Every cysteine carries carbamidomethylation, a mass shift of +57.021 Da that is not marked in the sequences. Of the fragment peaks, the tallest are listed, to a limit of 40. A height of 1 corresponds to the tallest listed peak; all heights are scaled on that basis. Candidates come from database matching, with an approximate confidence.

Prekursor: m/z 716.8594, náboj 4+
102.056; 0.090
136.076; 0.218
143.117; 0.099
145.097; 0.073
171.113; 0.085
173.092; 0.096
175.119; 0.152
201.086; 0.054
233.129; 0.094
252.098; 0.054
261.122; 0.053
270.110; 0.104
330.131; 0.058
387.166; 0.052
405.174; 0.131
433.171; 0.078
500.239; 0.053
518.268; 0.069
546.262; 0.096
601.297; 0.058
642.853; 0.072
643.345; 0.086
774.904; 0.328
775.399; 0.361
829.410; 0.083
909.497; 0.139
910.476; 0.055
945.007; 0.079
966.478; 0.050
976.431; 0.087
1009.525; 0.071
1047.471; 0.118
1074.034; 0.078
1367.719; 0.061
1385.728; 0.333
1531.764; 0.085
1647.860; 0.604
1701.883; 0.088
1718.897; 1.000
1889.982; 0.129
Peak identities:
175.12  y(1)
642.85  y(10)++
1385.73  y(11)
774.90  y(12)++
1647.86  y(13)
1718.90  y(14)
909.50  y(15)++
945.01  y(16)++
1009.53  y(17)++
1074.03  y(18)++
270.11  b(3)
433.17  b(4)
546.26  b(5)
976.43  b(9)
1047.47  b(10)
643.35  y(5)-NH3
966.48  y(7)-NH3
1367.72  y(11)-H2O
1531.76  y(12)-NH3
1701.88  y(14)-NH3
252.10  b(3)-H2O
405.17  a(4)
143.12  int AV-CO
145.10  int TA-CO
171.11  int AV
173.09  int TA
201.09  int AE
233.13  int PY-CO
261.12  int PY
330.13  int AEE
102.06  imm(E)
136.08  imm(Y)
775.40  y(12)++ 13C
Best candidate: DGPYITAEEAVAVYTTTVHWLESRR (confident)
Chemical formula: C128H194N34O41 | Error: -1.9 ppm | Share of listed intensity explained: 91% | Backbone bonds with an ion: 13 of 24 | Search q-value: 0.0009 | Source protein: Pre-mRNA-processing-splicing factor 8 (Prpf8, G3V6H2) | Location: 797-821 | Protein's organism: Rattus norvegicus | Observed mass: 2863.408 Da

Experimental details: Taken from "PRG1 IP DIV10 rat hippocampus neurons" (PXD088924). Source species: Rattus norvegicus. The proteins underwent trypsin digestion. For these measurements the instrument was Q Exactive HF-X. Fragment m/z values are singly charged equivalents where a charge could be assigned, and as recorded otherwise.